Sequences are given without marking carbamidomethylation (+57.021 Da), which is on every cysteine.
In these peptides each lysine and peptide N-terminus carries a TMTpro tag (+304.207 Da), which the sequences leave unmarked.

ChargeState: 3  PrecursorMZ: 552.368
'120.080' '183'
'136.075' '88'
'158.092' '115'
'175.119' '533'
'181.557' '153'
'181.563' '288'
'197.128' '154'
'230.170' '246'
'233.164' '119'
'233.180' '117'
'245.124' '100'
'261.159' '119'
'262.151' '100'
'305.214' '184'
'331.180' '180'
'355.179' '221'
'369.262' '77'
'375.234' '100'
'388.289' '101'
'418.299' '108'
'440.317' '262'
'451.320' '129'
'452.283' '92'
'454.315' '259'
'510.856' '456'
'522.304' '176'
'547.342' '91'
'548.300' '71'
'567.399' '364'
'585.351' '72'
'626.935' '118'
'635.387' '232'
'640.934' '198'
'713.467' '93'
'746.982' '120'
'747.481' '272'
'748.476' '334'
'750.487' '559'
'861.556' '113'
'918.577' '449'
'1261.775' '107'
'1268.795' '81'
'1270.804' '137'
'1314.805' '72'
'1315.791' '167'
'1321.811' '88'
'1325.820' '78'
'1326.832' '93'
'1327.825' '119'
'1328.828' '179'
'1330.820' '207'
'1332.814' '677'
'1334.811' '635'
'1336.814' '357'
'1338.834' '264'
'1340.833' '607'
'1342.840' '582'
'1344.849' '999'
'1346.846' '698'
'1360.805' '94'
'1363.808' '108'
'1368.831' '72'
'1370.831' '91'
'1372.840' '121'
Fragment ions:
y1	175.119
y2	262.151
y3	375.234
y4	522.304
y5	635.387
y6	748.476
y7	861.556
y8	918.577
b1++	369.262
b3++	454.315
b4++	510.856
b5++	567.399
b6++	640.934
y1-NH3	158.092
y2-NH3	245.124
imm. F	120.080
whole tag	305.214
Candidate: KGIILFISR
Match probability: 0.99
PTMs: only the fixed ones
Calculated mass: 1654.0791 Da
Cleavages seen: 8 of 8
From protein: Small ribosomal subunit protein uS2m (MRPS2, Q9Y399)
Residues: 139-147
Organism: Homo sapiens
Neutral mass: 1654.082 Da

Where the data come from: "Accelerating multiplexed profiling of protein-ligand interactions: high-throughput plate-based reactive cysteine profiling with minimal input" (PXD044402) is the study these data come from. Derived from Homo sapiens. Sample details: strain: HEK293T; material: cell lysate; extract: DBIA-labelled cysteine peptides, streptavidin enrichment. The sample was digested using trypsin. Recorded with HCD fragmentation (instrument: Orbitrap Eclipse).